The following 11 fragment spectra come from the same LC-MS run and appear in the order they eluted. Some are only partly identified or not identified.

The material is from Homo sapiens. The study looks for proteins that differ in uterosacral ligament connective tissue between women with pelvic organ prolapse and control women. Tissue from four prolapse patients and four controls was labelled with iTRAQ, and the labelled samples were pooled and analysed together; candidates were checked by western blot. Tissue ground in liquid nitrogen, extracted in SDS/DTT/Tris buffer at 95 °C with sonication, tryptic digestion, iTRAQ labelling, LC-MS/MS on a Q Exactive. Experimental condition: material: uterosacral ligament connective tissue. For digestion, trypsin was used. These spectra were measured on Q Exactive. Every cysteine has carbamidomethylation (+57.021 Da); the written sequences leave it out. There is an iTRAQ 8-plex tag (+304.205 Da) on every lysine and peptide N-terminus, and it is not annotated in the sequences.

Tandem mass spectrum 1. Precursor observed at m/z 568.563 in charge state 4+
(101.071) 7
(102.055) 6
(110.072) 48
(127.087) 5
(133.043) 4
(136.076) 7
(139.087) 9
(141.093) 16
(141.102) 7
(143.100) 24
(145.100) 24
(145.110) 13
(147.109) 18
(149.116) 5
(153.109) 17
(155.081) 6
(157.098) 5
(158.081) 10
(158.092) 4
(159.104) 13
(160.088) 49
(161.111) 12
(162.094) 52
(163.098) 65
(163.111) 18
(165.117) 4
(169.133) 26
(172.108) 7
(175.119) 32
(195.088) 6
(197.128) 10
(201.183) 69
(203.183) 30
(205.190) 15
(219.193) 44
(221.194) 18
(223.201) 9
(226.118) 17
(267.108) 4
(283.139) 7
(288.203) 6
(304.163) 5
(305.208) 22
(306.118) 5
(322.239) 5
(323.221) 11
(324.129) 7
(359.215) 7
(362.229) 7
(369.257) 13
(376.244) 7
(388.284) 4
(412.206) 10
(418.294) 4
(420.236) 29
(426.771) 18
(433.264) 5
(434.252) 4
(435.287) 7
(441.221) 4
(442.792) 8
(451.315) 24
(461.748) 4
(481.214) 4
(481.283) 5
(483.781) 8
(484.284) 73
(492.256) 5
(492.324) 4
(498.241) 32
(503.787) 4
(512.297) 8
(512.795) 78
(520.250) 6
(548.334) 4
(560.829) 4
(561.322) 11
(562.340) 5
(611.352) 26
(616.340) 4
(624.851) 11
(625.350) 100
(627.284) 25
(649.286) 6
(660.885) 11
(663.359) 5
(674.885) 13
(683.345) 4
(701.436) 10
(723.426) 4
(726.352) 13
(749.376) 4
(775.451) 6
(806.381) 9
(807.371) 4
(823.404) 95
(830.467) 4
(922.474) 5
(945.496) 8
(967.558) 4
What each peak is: 175.119 is y1 +R | 304.163 is y2 +E | 441.221 is y3 +H | 498.241 is y4 +G | 627.284 is y5 +E | 726.352 is y6 +V | 823.404 is y7 +P | 412.206 is y7++ | 922.474 is y8 +V | 461.748 is y8++ | 420.236 is b1 +D | 426.771 is b2++ +K | 967.558 is b3 +D | 484.284 is b3++ | 512.795 is b4++ +G | 561.322 is b5++ +P | 625.350 is b6++ +Q | 674.885 is b7++ +V | 158.092 is y1-NH3 | 481.214 is y4-NH3 | 806.381 is y7-NH3 | 503.787 is b4-H2O++ | 616.340 is b6-H2O++ | 283.139 is internal-GPQ | 306.118 is internal-EGH-H2O | 324.129 is internal-EGH | 520.250 is internal-PVEGH | 101.071 is Q immonium | 102.055 is E immonium | 110.072 is H immonium
Top candidate: DKDGPQVVPVEGHER picked at isotope +1 99%

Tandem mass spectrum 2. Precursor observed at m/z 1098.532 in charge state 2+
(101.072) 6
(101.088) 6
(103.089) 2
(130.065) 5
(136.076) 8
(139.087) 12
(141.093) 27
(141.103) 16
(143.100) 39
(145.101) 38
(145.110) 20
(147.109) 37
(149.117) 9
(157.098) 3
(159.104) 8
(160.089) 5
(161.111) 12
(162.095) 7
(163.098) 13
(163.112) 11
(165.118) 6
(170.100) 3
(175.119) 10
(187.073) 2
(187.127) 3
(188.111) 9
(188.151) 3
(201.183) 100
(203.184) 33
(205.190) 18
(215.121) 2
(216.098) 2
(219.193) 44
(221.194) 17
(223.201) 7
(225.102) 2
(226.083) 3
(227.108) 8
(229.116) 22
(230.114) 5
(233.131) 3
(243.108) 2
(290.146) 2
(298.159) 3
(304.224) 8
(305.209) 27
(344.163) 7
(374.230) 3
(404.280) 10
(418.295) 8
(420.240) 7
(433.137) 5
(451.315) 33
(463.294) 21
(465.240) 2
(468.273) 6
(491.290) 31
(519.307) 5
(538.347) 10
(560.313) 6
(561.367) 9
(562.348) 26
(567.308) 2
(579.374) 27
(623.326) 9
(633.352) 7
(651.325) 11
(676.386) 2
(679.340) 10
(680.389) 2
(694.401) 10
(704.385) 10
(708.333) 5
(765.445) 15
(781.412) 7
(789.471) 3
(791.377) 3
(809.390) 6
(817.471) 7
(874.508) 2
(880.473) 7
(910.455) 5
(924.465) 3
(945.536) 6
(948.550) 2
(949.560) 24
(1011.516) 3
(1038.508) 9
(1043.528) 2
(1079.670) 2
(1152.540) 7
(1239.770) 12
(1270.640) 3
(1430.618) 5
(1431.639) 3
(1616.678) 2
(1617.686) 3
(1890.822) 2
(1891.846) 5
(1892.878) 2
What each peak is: 451.315 is y1 +K | 579.374 is y2 +Q | 694.401 is y3 +D | 765.445 is y4 +A | 880.473 is y5 +D | 1043.528 is y6 +Y | 491.290 is b1 +W | 651.325 is b2 +C | 708.333 is b3 +G | 809.390 is b4 +T | 910.455 is b5 +T | 1038.508 is b6 +Q | 1152.540 is b7 +N | 1430.618 is b9 +YD | 1616.678 is b11 +AD | 561.367 is y2-H2O | 562.348 is y2-NH3 | 676.386 is y3-H2O | 791.377 is b4-H2O | 463.294 is a1 | 623.326 is a2 | 101.072 is Q immonium | 136.076 is Y immonium | 305.209 is cleaved tag | 1617.686 is b11 iso1
Top candidate: WCGTTQNYDADQK picked at isotope +1 99%

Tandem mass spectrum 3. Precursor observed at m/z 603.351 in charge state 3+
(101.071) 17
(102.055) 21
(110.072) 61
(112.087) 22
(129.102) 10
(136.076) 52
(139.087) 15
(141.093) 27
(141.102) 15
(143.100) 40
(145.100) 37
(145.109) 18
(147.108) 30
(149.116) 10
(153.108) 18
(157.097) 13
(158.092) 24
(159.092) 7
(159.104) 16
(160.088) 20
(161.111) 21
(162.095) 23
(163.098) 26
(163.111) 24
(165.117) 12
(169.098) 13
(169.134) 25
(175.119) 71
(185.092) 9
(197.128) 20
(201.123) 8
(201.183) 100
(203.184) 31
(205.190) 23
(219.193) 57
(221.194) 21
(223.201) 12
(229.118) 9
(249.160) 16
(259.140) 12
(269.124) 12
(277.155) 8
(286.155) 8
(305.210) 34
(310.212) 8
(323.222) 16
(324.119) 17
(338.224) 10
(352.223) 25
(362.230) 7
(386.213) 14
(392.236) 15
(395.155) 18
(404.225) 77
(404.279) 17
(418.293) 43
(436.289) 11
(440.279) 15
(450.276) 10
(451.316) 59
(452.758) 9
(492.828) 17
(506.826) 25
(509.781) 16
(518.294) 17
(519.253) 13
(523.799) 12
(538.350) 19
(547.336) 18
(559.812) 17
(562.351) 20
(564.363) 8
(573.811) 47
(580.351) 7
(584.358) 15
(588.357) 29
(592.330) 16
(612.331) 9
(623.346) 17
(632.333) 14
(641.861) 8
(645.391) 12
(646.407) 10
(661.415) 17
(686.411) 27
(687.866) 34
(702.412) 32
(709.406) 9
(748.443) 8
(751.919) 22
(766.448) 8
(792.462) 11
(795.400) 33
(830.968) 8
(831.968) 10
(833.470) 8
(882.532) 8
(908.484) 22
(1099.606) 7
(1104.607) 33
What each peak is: 175.119 is y1 +R | 404.225 is y3 +QT | 519.253 is y4 +D | 632.333 is y5 +I | 795.400 is y6 +Y | 908.484 is y7 +I | 1104.607 is y9 +PV | 418.293 is b1 +L | 547.336 is b2 +E | 352.223 is b3++ +R | 450.276 is b5++ +PV | 506.826 is b6++ +I | 588.357 is b7++ +Y | 702.412 is b9++ +ID | 766.448 is b10++ +Q | 158.092 is y1-NH3 | 259.140 is y2-NH3 | 386.213 is y3-H2O | 686.411 is b3-NH3 | 392.236 is b4-NH3++ | 882.532 is b5-NH3 | 310.212 is internal-PVI | 101.071 is Q immonium | 102.055 is E immonium | 112.087 is R-NH3 immonium | 136.076 is Y immonium | 305.210 is cleaved tag
Top candidate: LERPVIYIDQTR picked at isotope +1 99%

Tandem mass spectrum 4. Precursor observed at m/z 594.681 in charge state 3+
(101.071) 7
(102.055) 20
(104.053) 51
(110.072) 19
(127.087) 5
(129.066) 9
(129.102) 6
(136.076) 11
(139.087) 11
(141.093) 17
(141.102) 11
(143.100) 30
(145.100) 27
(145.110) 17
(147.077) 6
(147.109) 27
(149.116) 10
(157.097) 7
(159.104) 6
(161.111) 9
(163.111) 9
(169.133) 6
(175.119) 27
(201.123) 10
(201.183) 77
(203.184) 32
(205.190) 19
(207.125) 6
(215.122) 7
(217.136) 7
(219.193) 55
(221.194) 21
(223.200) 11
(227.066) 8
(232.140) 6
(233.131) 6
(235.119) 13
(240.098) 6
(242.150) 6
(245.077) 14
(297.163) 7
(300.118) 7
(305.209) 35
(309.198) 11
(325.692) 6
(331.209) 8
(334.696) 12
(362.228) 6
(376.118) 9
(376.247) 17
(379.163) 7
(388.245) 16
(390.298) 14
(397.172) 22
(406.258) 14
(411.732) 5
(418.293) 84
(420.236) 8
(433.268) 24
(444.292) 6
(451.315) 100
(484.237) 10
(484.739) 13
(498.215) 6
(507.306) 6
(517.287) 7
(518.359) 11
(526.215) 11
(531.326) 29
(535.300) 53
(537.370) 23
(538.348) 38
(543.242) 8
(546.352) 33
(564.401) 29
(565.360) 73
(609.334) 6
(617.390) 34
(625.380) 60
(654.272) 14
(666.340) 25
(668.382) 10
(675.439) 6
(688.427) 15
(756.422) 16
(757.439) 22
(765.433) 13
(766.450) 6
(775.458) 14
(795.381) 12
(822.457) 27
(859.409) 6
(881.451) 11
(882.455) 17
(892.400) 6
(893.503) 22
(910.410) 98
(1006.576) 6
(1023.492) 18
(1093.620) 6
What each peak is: 175.119 is y1 +R | 232.140 is y2 +G | 331.209 is y3 +V | 444.292 is y4 +I | 531.326 is y5 +S | 668.382 is y6 +H | 334.696 is y6++ | 765.433 is y7 +P | 822.457 is y8 +G | 411.732 is y8++ | 893.503 is y9 +A | 1006.576 is y10 +L | 1093.620 is y11 +S | 376.247 is b1 +A | 433.268 is b2 +G | 546.352 is b3 +L | 617.390 is b4 +A | 688.427 is b5 +A | 775.458 is b6 +S | 325.692 is y6-H2O++ | 609.334 is y13-H2O++ | 757.439 is b6-H2O | 766.450 is b14-H2O++ | 518.359 is a3 | 242.150 is internal-GLA | 110.072 is H immonium | 305.209 is cleaved tag
Top candidate: AGLAASLAGPHSIVGR picked at isotope +1 99%

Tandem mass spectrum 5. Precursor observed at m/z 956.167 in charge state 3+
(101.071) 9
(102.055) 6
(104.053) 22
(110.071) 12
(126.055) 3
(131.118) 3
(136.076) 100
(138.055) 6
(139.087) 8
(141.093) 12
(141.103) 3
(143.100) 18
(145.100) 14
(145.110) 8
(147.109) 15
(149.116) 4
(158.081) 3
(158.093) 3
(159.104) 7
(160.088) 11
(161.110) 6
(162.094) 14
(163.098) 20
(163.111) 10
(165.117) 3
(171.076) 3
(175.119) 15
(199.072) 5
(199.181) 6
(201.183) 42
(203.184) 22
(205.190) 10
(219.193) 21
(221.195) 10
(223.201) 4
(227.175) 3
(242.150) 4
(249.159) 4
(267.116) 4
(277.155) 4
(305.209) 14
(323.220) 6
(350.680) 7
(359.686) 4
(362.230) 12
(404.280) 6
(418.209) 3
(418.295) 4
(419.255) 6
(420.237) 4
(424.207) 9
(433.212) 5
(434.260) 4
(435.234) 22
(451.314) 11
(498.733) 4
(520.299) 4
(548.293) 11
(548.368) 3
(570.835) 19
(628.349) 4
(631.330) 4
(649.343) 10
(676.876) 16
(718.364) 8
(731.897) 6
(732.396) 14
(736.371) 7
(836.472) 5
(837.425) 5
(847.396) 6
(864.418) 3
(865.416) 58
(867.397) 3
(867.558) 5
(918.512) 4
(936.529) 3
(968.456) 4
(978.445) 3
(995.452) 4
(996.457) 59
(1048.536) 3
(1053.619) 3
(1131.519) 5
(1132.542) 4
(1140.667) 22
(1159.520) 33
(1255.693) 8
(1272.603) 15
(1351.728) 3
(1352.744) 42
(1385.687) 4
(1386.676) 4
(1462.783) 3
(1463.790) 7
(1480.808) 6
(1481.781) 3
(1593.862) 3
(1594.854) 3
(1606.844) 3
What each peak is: 175.119 is y1 +R | 435.234 is y3 +PY | 1140.667 is y7 | 570.835 is y7++ | 1255.693 is y8 +D | 628.349 is y8++ | 1352.744 is y9 +P | 676.876 is y9++ | 1480.808 is y10 +Q | 362.230 is b1 +G | 419.255 is b2 +G | 548.293 is b3 +E | 649.343 is b4 +T | 736.371 is b5 +S | 865.416 is b6 +E | 996.457 is b7 +M | 1159.520 is b8 +Y | 1272.603 is b9 +L | 1385.687 is b10 +I | 158.093 is y1-NH3 | 418.209 is y3-NH3 | 1462.783 is y10-H2O | 731.897 is y10-H2O++ | 732.396 is y10-NH3++ | 631.330 is b4-H2O | 718.364 is b5-H2O | 978.445 is b7-H2O | 520.299 is a3 | 837.425 is a6 | 968.456 is a7 | 1131.519 is a8 | 199.181 is internal-LI-CO | 227.175 is internal-LI | 242.150 is internal-IQ | 249.159 is internal-YL-CO | 277.155 is internal-YL | 918.512 is internal-PDSSVK | 101.071 is Q immonium | 102.055 is E immonium | 104.053 is M immonium | 136.076 is Y immonium | 305.209 is cleaved tag | 1463.790 is y10-H2O iso1
Top candidate: GGETSEMYLIQPDSSVKPYR picked at isotope +1 99%

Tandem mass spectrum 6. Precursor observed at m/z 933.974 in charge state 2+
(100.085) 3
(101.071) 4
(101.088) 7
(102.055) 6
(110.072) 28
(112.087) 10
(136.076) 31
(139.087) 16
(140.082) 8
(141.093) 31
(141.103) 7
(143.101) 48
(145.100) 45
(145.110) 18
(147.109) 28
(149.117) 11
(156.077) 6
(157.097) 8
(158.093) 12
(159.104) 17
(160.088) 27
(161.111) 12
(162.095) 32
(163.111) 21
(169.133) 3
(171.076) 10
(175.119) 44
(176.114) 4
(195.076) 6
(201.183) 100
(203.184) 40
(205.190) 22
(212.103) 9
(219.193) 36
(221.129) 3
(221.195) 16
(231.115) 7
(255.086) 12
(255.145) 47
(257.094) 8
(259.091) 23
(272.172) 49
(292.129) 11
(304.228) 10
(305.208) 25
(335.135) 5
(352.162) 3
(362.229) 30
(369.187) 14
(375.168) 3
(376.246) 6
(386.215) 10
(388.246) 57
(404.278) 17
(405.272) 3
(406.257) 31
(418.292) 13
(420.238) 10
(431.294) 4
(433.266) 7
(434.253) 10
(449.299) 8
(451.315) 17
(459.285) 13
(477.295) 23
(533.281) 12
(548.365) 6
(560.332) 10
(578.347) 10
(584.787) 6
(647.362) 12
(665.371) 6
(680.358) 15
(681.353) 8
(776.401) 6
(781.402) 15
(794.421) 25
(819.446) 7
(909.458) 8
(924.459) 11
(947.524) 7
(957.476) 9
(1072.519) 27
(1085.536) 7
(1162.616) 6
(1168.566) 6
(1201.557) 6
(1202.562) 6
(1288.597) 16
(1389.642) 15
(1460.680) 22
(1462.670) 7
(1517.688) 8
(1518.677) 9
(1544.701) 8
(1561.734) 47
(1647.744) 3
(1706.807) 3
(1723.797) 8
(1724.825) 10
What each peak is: 175.119 is y1 +R | 272.172 is y2 +P | 386.215 is y3 +N | 533.281 is y4 +F | 680.358 is y5 +F | 781.402 is y6 +T | 909.458 is y7 +Q | 1072.519 is y8 +Y | 1201.557 is y9 +E | 1288.597 is y10 +S | 1389.642 is y11 +T | 1460.680 is y12 +A | 406.257 is b1 +T | 477.295 is b2 +A | 578.347 is b3 +T | 665.371 is b4 +S | 794.421 is b5 +E | 957.476 is b6 +Y | 1085.536 is b7 +Q | 158.093 is y1-NH3 | 255.145 is y2-NH3 | 369.187 is y3-NH3 | 459.285 is b2-H2O | 560.332 is b3-H2O | 647.362 is b4-H2O | 776.401 is b5-H2O | 1168.566 is b8-H2O | 449.299 is a2 | 924.459 is precursor-H2O++ | 101.071 is Q immonium | 102.055 is E immonium | 112.087 is R-NH3 immonium | 136.076 is Y immonium | 1202.562 is y9 iso1
Top candidate: TATSEYQTFFNPR picked at isotope +1 99%

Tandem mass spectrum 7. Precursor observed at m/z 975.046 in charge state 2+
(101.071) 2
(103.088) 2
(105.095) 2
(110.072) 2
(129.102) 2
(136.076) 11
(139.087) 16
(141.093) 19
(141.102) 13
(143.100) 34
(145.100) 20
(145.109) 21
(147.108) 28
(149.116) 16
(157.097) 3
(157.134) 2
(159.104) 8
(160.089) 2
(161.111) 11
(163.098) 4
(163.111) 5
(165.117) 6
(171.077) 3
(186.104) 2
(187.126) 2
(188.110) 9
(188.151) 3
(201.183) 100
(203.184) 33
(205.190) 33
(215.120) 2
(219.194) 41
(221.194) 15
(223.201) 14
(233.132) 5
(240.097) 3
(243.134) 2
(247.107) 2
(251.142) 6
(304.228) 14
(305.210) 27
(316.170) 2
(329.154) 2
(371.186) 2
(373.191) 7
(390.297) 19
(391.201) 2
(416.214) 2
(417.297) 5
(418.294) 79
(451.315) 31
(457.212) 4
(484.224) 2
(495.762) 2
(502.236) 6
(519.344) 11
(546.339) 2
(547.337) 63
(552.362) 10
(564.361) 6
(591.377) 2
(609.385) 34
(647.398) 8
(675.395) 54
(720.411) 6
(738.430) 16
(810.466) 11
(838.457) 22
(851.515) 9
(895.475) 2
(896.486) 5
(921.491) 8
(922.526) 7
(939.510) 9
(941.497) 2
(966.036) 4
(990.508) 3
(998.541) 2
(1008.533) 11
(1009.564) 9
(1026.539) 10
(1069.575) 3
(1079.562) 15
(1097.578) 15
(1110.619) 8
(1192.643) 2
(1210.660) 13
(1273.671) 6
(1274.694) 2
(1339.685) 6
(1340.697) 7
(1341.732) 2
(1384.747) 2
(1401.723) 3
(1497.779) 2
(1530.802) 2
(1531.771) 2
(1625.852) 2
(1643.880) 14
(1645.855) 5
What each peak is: 451.315 is y1 +K | 552.362 is y2 +T | 609.385 is y3 +G | 738.430 is y4 +E | 851.515 is y5 +I | 1009.564 is y7 +SA | 1110.619 is y8 +T | 1273.671 is y9 +Y | 1530.802 is y11 +EQ | 418.294 is b1 +L | 547.337 is b2 +E | 675.395 is b3 +Q | 838.457 is b4 +Y | 939.510 is b5 +T | 1026.539 is b6 +S | 1097.578 is b7 +A | 1210.660 is b8 +I | 1339.685 is b9 +E | 1497.779 is b11 +GT | 591.377 is y3-H2O | 720.411 is y4-H2O | 1384.747 is y10-NH3 | 921.491 is b5-H2O | 1008.533 is b6-H2O | 1079.562 is b7-H2O | 1192.643 is b8-H2O | 390.297 is a1 | 519.344 is a2 | 647.398 is a3 | 810.466 is a4 | 998.541 is a6 | 1069.575 is a7 | 966.036 is precursor-NH3++ | 243.134 is internal-IE | 101.071 is Q immonium | 136.076 is Y immonium | 305.210 is cleaved tag | 1340.697 is b9 iso1
Top candidate: LEQYTSAIEGTK picked at isotope +1 99%

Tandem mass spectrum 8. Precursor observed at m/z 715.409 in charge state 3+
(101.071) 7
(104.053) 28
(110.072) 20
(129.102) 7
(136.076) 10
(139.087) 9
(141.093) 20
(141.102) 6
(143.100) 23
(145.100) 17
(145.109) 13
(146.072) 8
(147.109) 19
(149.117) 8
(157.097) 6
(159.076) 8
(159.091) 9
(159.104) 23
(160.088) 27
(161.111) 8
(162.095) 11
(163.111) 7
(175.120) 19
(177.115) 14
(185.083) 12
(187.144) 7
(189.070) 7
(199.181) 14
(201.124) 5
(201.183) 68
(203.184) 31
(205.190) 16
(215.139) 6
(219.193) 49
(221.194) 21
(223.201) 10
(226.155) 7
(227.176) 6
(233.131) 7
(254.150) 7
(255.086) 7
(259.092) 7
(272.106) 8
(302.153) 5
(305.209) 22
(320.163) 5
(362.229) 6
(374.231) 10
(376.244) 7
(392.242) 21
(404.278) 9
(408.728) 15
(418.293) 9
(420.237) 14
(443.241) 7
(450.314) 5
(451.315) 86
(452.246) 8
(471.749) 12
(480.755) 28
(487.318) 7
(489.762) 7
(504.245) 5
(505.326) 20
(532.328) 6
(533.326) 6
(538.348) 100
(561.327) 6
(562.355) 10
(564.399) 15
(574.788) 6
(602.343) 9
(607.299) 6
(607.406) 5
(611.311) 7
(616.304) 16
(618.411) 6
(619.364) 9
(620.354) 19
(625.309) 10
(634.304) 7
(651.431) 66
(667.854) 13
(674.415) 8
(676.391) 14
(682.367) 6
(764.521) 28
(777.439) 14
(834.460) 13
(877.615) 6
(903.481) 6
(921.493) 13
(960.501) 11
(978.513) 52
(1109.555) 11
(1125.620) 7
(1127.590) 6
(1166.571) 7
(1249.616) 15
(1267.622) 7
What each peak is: 451.315 is y1 +K | 538.348 is y2 +S | 651.431 is y3 +I | 764.521 is y4 +L | 392.242 is b1 +S | 505.326 is b2 +L | 562.355 is b3 +G | 619.364 is b4 +G | 676.391 is b5 +G | 777.439 is b6 +T | 834.460 is b7 +G | 921.493 is b8 +S | 978.513 is b9 +G | 1109.555 is b10 +M | 1166.571 is b11 +G | 1267.622 is b12 +T | 487.318 is b2-H2O | 903.481 is b8-H2O | 960.501 is b9-H2O | 1249.616 is b12-H2O | 104.053 is M immonium | 305.209 is cleaved tag
Top candidate: SLGGGTGSGMGTLLISK 50%; else SLGGGTGSGMGTLLLSK 50%
The sequence fits with Ile and with Leu.

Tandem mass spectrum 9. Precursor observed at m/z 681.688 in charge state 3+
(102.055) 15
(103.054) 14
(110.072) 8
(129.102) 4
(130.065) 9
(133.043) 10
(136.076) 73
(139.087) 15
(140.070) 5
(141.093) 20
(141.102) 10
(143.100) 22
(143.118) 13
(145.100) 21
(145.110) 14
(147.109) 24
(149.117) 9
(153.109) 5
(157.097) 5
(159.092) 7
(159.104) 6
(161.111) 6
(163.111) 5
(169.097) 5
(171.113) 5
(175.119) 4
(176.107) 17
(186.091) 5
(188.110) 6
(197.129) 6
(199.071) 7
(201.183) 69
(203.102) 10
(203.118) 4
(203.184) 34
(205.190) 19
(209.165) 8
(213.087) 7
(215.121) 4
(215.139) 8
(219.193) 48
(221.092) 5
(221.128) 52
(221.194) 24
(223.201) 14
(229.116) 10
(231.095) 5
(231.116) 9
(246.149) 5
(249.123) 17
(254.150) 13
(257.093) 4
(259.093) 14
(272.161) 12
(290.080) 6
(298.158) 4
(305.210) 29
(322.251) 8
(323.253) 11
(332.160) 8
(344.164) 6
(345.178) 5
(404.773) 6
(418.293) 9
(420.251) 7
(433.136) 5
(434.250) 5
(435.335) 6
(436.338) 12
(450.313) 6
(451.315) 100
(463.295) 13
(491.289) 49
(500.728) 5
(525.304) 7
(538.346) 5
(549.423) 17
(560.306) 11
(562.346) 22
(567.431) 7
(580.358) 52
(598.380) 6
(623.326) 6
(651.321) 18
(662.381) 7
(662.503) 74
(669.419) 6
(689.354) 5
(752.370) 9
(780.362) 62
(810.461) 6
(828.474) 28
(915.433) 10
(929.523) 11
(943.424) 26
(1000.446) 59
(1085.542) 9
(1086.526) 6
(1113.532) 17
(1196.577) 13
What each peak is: 451.315 is y1 +K | 580.358 is y2 +E | 828.474 is y4 +FT | 929.523 is y5 +T | 491.289 is b1 +W | 651.321 is b2 +C | 780.362 is b3 +E | 943.424 is b4 +Y | 1000.446 is b5 +G | 1113.532 is b6 +L | 562.346 is y2-H2O | 810.461 is y4-H2O | 1196.577 is b7-H2O | 463.295 is a1 | 623.326 is a2 | 752.370 is a3 | 915.433 is a4 | 1085.542 is a6 | 254.150 is internal-GLT-H2O | 272.161 is internal-GLT | 102.055 is E immonium | 133.043 is C(cam) immonium | 136.076 is Y immonium | 159.092 is W immonium | 305.210 is cleaved tag
Top candidate: WCEYGLTFTEK picked at isotope +1 99%

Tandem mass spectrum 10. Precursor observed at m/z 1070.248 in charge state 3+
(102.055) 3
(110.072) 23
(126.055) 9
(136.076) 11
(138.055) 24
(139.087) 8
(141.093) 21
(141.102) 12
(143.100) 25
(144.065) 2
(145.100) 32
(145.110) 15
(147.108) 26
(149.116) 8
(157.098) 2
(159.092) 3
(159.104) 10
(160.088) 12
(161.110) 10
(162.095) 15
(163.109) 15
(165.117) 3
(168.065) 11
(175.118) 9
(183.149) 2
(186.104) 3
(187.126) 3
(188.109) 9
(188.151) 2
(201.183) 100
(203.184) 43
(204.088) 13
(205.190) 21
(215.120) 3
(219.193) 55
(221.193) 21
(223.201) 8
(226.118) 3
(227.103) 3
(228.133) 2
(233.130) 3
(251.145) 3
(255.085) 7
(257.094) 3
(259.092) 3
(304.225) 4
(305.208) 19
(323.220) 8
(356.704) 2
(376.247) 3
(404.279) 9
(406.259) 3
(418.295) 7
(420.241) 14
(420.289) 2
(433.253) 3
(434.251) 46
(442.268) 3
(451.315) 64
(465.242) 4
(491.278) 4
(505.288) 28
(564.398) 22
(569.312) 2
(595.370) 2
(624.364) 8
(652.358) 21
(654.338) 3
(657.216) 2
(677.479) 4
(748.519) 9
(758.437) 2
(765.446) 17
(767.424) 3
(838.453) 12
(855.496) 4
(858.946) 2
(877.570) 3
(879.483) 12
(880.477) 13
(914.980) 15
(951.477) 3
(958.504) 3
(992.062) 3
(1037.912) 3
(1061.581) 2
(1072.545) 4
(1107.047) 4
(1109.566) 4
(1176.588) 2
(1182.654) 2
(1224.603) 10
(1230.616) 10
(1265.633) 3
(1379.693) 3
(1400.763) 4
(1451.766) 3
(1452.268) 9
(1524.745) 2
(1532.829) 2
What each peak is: 451.315 is y1 +K | 564.398 is y2 +I | 677.479 is y3 +L | 748.519 is y4 +A | 877.570 is y5 +E | 992.062 is y13++ | 434.251 is b1 +E | 505.288 is b2 +A | 652.358 is b3 +F | 765.446 is b4 +L | 879.483 is b5 +N | 1109.566 is b7 +TE | 1224.603 is b8 +D | 914.980 is b11++ +KGD | 958.504 is b12++ +S | 1072.545 is b14++ +LD | 1265.633 is b18++ | 1532.829 is y12-H2O | 767.424 is y12-NH3++ | 1107.047 is b15-H2O++ | 406.259 is a1 | 624.364 is a3 | 102.055 is E immonium | 305.208 is cleaved tag
Top candidate: EAFLNTEDKGDSLDSVEALIK picked at isotope +2 99%

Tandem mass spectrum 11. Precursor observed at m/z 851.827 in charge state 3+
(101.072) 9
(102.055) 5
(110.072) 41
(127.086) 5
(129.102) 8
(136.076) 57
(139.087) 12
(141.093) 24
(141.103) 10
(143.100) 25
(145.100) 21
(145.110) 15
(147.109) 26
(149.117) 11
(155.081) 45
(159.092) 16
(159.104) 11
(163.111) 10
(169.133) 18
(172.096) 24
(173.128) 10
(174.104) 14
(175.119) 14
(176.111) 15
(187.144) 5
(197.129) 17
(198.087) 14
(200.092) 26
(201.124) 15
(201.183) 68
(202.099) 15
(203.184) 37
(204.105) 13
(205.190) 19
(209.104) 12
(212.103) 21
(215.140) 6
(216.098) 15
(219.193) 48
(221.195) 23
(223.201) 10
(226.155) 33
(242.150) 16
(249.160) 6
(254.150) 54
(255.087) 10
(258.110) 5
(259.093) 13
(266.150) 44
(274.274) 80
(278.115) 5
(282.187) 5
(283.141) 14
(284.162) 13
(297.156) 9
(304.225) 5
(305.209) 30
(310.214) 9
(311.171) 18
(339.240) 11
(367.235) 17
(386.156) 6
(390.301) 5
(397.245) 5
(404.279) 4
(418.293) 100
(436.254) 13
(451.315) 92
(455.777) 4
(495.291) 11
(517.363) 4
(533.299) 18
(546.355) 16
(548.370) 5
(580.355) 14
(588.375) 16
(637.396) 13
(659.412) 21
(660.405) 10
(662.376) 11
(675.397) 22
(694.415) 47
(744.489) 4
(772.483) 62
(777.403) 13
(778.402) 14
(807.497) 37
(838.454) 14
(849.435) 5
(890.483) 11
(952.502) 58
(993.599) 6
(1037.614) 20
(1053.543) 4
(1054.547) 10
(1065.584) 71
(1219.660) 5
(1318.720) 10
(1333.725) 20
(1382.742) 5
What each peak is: 451.315 is y1 +K | 637.396 is y2 +W | 694.415 is y3 +G | 807.497 is y4 +I | 993.599 is y6 +SV | 418.293 is b1 +L | 546.355 is b2 +Q | 675.397 is b3 +E | 838.454 is b4 +Y | 952.502 is b5 +N | 1065.584 is b6 +I | 1219.660 is b8 +PG | 1318.720 is b9 +V | 390.301 is a1 | 254.150 is internal-PGV | 367.235 is internal-IPGV | 495.291 is internal-PGVIQ | 101.072 is Q immonium | 102.055 is E immonium | 136.076 is Y immonium | 159.092 is W immonium | 305.209 is cleaved tag
Top candidate: LQEYNIPGVIQSVIGWK picked at isotope +1 98%